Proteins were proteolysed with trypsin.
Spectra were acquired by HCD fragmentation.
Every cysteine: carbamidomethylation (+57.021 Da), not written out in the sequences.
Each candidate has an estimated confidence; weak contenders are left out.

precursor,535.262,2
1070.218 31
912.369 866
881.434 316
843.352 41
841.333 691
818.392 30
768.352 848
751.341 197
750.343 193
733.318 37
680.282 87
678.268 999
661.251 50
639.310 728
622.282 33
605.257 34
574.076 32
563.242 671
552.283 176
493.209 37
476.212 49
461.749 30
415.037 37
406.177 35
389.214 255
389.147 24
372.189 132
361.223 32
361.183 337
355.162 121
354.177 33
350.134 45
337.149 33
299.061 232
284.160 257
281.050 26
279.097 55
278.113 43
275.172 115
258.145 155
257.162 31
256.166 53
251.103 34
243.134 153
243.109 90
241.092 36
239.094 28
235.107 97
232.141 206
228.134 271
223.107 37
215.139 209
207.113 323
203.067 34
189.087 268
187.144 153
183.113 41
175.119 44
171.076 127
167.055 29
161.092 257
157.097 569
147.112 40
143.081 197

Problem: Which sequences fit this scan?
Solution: {"STIESYNQK": "high, 99%"}

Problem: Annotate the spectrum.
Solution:
y1 147.112
a2 161.092
b2-H2O 171.076
b2 189.087
y2-H2O 257.162
y2-NH3 258.145
y2 275.172
b3-H2O 284.160
y3-NH3 372.189
y3 389.214
y4 552.283
y5-NH3 622.282
y5 639.310
y6-H2O 750.343
y6 768.352
y7 881.434
Looks chimeric with: GVAYDSDEGR, charge 2, m/z 534.73; its peaks: b2 157.097, y1 175.119, b3 228.134, y2 232.141, y3 361.183, y4 476.212, y5 563.242, y6 678.268, y7 841.333, y8 912.369